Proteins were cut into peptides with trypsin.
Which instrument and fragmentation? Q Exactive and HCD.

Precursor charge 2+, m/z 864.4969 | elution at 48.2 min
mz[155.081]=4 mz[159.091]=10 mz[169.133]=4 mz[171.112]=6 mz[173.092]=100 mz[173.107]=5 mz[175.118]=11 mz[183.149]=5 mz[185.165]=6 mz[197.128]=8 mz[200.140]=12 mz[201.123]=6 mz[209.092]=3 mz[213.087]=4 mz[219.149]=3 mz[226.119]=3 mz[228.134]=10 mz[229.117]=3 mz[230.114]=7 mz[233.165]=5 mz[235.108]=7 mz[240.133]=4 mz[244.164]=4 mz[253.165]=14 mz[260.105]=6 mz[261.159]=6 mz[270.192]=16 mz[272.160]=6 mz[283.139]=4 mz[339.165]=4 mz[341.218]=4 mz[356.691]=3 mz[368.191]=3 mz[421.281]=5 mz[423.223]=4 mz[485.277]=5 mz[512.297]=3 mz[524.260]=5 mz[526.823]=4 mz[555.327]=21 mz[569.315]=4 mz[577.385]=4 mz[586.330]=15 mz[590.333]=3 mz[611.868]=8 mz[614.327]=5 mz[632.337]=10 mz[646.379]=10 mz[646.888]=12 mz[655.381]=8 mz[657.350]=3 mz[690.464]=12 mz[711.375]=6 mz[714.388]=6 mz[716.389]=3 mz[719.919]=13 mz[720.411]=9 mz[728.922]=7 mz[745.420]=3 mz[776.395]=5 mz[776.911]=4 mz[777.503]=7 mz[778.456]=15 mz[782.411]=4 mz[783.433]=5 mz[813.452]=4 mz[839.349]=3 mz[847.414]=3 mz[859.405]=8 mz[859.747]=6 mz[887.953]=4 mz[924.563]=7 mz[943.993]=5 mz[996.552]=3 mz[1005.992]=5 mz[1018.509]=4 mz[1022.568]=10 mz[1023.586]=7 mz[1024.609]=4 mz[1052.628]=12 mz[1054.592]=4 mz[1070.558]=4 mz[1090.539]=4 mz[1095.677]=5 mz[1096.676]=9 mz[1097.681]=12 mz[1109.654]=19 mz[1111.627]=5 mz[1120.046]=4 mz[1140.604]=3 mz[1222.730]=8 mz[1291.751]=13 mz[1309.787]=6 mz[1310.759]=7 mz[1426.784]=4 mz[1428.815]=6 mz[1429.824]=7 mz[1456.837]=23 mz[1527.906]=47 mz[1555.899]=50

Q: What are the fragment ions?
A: 173.09: y2+, 1555.90: b14+, 1527.91: a14+, 1456.84: b13+, 555.33: b10++, 1109.65: b10+, 270.19: b2+, 778.46: b14++, 253.17: b2-NH3+, 1291.75: b12-H2O+, 719.92: b13-H2O++, 690.46: b6+, 1052.63: b9+, 646.38: b12-H2O++, 720.41: b13-NH3++, 197.13: internal VP, 611.87: b11++, 1222.73: b11+, 655.38: b12++, 777.50: b7+, 924.56: b8+, 728.92: b13++, 235.11: internal SF, 201.12: internal IS, 1309.79: b12+, 171.11: internal GI, 272.16: y3+, 421.28: internal PPLI, 526.82: b9++, 169.13: internal VP-CO, 155.08: y2-H2O+, 577.39: b5+

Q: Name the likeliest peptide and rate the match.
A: IRPPLISFQGISFVPG
Est. probability: 0.99
Lower-ranked matches: nothing close

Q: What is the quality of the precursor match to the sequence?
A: Theoretical m/z = 864.4958, thus error = +1.3 ppm.